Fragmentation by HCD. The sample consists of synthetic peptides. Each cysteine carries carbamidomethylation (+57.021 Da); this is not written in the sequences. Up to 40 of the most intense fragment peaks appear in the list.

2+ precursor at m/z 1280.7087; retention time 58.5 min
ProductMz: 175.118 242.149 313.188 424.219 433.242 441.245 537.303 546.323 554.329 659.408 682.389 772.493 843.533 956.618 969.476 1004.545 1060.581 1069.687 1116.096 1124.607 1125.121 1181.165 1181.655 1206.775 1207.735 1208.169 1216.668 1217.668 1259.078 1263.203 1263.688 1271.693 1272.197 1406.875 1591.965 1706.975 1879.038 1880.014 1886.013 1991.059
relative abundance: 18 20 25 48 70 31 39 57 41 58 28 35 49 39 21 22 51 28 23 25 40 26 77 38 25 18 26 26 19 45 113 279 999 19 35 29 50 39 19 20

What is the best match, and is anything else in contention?
QALQLQGDDANSLHLLALLLSAQK
Probability: 0.99

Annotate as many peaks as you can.
int LQ	242.149
b3	313.188
b4-NH3	424.219
y4	433.242
b4	441.245
b5-NH3	537.303
y5	546.323
b5	554.329
y6	659.408
b6	682.389
y7	772.493
y8	843.533
y9	956.618
b9	969.476
y20 2+	1060.581
y10	1069.687
y21-NH3 2+	1116.096
y21 2+	1124.607
y22 2+	1181.165
y11	1206.775
y23-NH3 2+	1208.169
y23 2+	1216.668
prec-H2O 2+	1271.693
prec-NH3 2+	1272.197
y13	1406.875
y15	1591.965
y16	1706.975
y18	1879.038